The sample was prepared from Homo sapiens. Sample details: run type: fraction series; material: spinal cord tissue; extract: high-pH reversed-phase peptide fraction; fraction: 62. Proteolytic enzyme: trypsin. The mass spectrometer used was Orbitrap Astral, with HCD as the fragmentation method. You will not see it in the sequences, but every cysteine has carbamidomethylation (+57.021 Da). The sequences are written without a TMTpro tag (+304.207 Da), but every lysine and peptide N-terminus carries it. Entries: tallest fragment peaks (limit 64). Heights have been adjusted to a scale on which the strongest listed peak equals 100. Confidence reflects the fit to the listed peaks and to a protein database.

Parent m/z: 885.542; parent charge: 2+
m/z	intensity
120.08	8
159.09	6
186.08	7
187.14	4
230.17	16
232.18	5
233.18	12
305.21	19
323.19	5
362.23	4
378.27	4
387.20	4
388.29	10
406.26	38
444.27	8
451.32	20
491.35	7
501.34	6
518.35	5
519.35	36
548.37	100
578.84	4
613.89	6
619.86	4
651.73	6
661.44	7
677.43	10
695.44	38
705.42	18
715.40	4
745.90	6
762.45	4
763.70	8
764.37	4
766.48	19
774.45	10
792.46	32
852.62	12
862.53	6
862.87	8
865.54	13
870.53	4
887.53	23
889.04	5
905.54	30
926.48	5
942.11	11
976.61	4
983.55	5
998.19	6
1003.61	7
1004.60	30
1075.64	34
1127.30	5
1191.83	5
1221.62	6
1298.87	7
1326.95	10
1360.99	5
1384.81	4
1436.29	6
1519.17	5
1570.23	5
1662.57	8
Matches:
1) TLWSLVAFPK [99%]
Mods: only the fixed ones
Elemental formula: C74[13C]14H138N14[15N]4O19
Calculated monoisotopic mass: 1769.0737 Da
Explained intensity: 65%
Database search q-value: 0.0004
From protein: Cullin-5 (CUL5, Q93034)
Position in protein: 633-642
Stretches of unproven order: none
Identified fragments:
  451.32 y1
  548.37 y2
  695.44 y3
  766.48 y4
  865.54 y5
  406.26 b1
  519.35 b2
  705.42 b3
  792.46 b4
  905.54 b5
  1004.60 b6
  1075.64 b7
  774.45 b4-H2O
  887.53 b5-H2O
  378.27 a1
  491.35 a2
  677.43 a3
  976.61 a6
  387.20 internal-LWS
  120.08 imm(F)
  159.09 imm(W)
  305.21 whole tag